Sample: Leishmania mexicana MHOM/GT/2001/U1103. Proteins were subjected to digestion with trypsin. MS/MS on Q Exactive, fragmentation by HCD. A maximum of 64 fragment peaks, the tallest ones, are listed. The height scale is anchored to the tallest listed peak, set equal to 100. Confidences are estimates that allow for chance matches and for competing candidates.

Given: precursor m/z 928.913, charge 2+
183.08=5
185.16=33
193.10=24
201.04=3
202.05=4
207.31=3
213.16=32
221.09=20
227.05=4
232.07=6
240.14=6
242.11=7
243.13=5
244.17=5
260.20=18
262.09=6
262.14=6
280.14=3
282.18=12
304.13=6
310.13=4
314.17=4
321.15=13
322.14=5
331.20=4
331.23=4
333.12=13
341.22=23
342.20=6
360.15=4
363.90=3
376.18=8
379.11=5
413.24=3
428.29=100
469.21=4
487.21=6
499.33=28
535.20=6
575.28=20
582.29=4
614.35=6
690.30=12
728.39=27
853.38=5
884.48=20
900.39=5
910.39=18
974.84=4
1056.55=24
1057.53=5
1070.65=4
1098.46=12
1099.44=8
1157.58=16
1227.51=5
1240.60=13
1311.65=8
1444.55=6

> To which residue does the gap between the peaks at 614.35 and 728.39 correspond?
Between the peaks lies a gap of 114.04, matching asparagine (N), for which the residue mass is 114.04.

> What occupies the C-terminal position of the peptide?
K, lysine.

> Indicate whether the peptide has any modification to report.
Yes. To be listed: carbamidomethylation on C4 and oxidation on M6.

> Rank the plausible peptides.
GYTC[+57.0215]AM[+15.9949]TGDGVNDAPALK, high

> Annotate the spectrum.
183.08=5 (unknown)
185.16=33 (unknown)
193.10=24 (a2)
201.04=3 (unknown)
202.05=4 (unknown)
207.31=3 (unknown)
213.16=32 (unknown)
221.09=20 (b2)
227.05=4 (unknown)
232.07=6 (C[+57.0215]A internal)
240.14=6 (APA internal)
242.11=7 (unknown)
243.13=5 (unknown)
244.17=5 (unknown)
260.20=18 (y2)
262.09=6 (TC[+57.0215] internal)
262.14=6 (unknown)
280.14=3 (unknown)
282.18=12 (PAL internal)
304.13=6 (b3-H2O)
310.13=4 (unknown)
314.17=4 (unknown)
321.15=13 (unknown)
322.14=5 (b3)
331.20=4 (unknown)
331.23=4 (y3)
333.12=13 (TC[+57.0215]A internal)
341.22=23 (unknown)
342.20=6 (unknown)
360.15=4 (unknown)
363.90=3 (unknown)
376.18=8 (unknown)
379.11=5 (unknown)
413.24=3 (unknown)
428.29=100 (y4)
469.21=4 (unknown)
487.21=6 (unknown)
499.33=28 (y5)
535.20=6 (b5-H2O)
575.28=20 (unknown)
582.29=4 (unknown)
614.35=6 (y6)
690.30=12 (unknown)
728.39=27 (y7)
853.38=5 (unknown)
884.48=20 (y9)
900.39=5 (y17++)
910.39=18 (unknown)
974.84=4 (unknown)
1056.55=24 (unknown)
1057.53=5 (unknown)
1070.65=4 (unknown)
1098.46=12 (unknown)
1099.44=8 (unknown)
1157.58=16 (y12)
1227.51=5 (unknown)
1240.60=13 (unknown)
1311.65=8 (y14-CH4SO)
1444.55=6 (unknown)
Probable co-eluting peptide: VLEASEEGMGYDAQNDK/2 at m/z 928.41, with b2 213.16, y2 262.14, b3 342.20, y3 376.18, y5 575.28, y6 690.30, y8 910.39